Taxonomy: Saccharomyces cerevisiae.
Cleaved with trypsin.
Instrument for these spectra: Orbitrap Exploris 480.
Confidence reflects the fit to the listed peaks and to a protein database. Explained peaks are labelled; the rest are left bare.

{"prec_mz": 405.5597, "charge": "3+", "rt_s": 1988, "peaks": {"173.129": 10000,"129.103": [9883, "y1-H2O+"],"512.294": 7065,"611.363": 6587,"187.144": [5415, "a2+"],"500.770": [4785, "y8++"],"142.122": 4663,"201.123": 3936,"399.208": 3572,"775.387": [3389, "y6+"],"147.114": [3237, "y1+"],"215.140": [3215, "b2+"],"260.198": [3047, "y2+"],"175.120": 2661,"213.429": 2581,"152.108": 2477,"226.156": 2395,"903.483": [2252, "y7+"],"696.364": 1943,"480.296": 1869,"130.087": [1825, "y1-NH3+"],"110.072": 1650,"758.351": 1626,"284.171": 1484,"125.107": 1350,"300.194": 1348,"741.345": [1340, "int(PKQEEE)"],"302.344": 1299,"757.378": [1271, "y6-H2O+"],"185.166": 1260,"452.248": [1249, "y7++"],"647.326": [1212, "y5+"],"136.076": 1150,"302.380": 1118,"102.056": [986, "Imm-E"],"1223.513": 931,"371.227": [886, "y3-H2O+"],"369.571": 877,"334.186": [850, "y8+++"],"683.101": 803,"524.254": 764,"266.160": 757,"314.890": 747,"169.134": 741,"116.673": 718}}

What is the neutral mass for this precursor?
From (m/z − 1.00728) × 3 we get 1213.657 Da.

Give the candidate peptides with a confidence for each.
LTPKQEEELK
Chance of being right: 0.99